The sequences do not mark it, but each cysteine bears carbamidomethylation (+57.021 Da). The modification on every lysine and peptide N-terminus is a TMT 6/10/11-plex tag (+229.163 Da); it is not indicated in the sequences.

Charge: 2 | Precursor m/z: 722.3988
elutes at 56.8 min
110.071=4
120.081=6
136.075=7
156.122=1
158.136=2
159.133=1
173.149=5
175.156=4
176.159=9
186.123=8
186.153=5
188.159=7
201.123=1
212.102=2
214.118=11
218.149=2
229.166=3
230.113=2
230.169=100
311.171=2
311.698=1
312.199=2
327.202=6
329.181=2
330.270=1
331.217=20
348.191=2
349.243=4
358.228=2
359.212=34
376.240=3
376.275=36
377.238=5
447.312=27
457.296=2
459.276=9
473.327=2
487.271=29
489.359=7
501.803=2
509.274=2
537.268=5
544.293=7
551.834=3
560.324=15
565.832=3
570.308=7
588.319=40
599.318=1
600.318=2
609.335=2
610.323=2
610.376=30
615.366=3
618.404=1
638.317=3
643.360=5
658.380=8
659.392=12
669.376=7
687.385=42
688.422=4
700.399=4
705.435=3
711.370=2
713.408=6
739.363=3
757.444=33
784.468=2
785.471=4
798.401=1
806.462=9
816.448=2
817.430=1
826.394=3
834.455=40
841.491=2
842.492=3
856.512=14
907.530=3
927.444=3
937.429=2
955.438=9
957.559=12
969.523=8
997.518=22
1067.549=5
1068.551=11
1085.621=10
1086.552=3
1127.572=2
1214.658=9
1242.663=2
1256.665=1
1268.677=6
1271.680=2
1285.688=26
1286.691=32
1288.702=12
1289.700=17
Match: FCTTSELK (high)
Mods: only the fixed ones; Elemental formula: C58[13C]8H108N12[15N]2O19S; Bonds covered: 7 of 7; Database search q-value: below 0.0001; Species: Drosophila melanogaster; Measured neutral mass: 1442.783 Da
Peak assignments: 376.28 [y1+] | 489.36 [y2+] | 618.40 [y3+] | 705.44 [y4+] | 907.53 [y6+] | 1067.55 [y7+] | 377.24 [b1+] | 537.27 [b2+] | 638.32 [b3+] | 739.36 [b4+] | 826.39 [b5+] | 955.44 [b6+] | 937.43 [b6-H2O+] | 349.24 [a1+] | 509.27 [a2+] | 610.32 [a3+] | 711.37 [a4+] | 798.40 [a5+] | 927.44 [a6+] | 120.08 [Imm-F] | 230.17 [whole tag]

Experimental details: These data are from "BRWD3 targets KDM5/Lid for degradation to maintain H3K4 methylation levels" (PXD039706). Biological source: Drosophila melanogaster. Sample conditions: material: embryos; time: 18-24 h after egg laying; extract: anti-HA immunoprecipitation; mixed conditions: BRWD3-HA IP and Oregon-R control IP, 3 replicates each. The protease here was trypsin. Fragmentation by HCD; spectra measured on Orbitrap Fusion.